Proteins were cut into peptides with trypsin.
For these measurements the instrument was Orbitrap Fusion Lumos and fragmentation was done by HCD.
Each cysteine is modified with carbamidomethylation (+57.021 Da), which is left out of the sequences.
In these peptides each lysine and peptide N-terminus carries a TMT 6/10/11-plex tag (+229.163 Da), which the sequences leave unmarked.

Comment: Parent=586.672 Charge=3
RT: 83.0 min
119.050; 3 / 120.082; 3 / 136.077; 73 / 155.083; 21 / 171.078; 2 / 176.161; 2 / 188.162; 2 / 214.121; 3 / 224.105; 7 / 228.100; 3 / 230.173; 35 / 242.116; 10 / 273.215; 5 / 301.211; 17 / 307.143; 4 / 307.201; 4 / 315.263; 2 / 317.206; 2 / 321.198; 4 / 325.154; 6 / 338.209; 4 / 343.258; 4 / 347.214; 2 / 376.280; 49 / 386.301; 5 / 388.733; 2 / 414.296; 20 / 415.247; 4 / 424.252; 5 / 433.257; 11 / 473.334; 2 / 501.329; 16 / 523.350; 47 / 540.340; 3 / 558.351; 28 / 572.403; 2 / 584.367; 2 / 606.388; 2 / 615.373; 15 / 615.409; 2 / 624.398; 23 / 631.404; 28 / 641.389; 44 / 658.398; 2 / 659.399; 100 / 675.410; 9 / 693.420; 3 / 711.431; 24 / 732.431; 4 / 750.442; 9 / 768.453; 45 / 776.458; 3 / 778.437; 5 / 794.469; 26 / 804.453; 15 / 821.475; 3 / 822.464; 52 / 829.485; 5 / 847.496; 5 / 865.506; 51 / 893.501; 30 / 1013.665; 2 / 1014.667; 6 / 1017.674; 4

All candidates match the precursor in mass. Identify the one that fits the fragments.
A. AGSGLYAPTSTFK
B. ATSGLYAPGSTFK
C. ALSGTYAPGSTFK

The answer is C, ALSGTYAPGSTFK. The b and y ion matches total 7 for A, 11 for B and 14 for C.

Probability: 0.99
Fragment matches:
376.28 → y1
523.35 → y2
624.40 → y3
711.43 → y4
768.45 → y5
865.51 → y6
433.26 → y6++
301.21 → b1
414.30 → b2
501.33 → b3
558.35 → b4
659.40 → b5
822.46 → b6
893.50 → b7
606.39 → y3-H2O
693.42 → y4-H2O
347.21 → y4-H2O++
750.44 → y5-H2O
847.50 → y6-H2O
424.25 → y6-H2O++
540.34 → b4-H2O
641.39 → b5-H2O
804.45 → b6-H2O
273.22 → a1
386.30 → a2
473.33 → a3
631.40 → a5
794.47 → a6
155.08 → internal PG
224.11 → internal PGS-H2O
242.12 → internal PGS
120.08 → F immonium
136.08 → Y immonium
230.17 → intact tag